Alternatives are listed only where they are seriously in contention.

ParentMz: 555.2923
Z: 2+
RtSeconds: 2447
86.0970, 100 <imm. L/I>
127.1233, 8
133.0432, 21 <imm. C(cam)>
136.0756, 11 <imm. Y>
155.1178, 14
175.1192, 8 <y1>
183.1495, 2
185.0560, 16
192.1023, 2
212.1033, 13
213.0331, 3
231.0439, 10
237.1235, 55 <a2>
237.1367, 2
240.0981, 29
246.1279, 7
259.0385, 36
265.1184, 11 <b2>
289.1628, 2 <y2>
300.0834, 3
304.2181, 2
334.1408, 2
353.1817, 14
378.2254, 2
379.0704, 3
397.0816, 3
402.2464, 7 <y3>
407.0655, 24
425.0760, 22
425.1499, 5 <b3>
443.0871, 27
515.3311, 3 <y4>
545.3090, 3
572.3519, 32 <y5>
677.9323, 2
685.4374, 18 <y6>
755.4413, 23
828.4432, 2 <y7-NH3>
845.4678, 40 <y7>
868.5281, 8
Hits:
* TYC(cam)LGLINR (0.99)
Modified residues: carbamidomethylation on C3 | Backbone bonds with an ion: 7 of 8 | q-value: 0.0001 | Taxon: Synechocystis sp. | Measured neutral mass: 1108.570 Da | Residues the ladder does not order: T1-Y2

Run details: Material from Synechocystis sp. PCC 6803 substr. GT-I was analysed. The peptides result from digestion with trypsin. MS2 spectra: HCD, acquired on Q Exactive HF.